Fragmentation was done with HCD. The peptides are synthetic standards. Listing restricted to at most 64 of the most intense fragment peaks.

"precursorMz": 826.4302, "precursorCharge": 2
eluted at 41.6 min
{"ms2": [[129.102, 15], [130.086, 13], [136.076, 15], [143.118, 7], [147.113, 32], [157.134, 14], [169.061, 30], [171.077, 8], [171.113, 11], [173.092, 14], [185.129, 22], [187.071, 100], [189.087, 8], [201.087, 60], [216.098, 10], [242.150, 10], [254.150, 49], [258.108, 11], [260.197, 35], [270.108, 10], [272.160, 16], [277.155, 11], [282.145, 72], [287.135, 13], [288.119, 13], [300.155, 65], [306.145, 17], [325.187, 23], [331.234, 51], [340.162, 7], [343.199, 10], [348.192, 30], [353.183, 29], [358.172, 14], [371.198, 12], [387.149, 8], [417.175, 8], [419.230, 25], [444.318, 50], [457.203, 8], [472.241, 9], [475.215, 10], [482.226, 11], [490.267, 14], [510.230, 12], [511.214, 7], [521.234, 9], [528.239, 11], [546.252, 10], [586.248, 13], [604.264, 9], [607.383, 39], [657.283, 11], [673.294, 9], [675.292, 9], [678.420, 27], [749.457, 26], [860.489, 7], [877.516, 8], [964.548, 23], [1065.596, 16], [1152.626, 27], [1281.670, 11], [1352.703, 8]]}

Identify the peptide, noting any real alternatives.
1. EGLAESTSQAAYLALK (confident, 99%)

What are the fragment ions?
* 129.102 = y1-H2O
* 130.086 = y1-NH3
* 136.076 = immonium Y
* 143.118 = int(GL-CO)
* 147.113 = y1
* 157.134 = int(LA-CO)
* 169.061 = b2-H2O
* 171.077 = int(ST-H2O)
* 171.113 = int(GL)
* 173.092 = int(AE-CO)
* 185.129 = int(LA)
* 187.071 = b2
* 189.087 = int(ST)
* 201.087 = int(AE)
* 216.098 = int(SQ)
* 242.150 = int(GLA)
* 260.197 = y2
* 270.108 = int(AES-H2O)
* 272.160 = a3
* 277.155 = int(YL)
* 282.145 = b3-H2O
* 287.135 = int(SQA)
* 288.119 = int(AES)
* 300.155 = b3
* 306.145 = int(AAY)
* 331.234 = y3
* 348.192 = int(AYL)
* 353.183 = b4-H2O
* 358.172 = int(SQAA)
* 419.230 = int(AAYL)
* 444.318 = y4
* 482.226 = b5-H2O
* 607.383 = y5
* 678.420 = y6
* 749.457 = y7
* 860.489 = y8-NH3
* 877.516 = y8
* 964.548 = y9
* 1065.596 = y10
* 1152.626 = y11
* 1281.670 = y12
* 1352.703 = y13

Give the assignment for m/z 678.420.
The ion y6 accounts for m/z 678.420: the last 6 residues (AYLALK), charge 1+.

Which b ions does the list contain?
b2 and b3.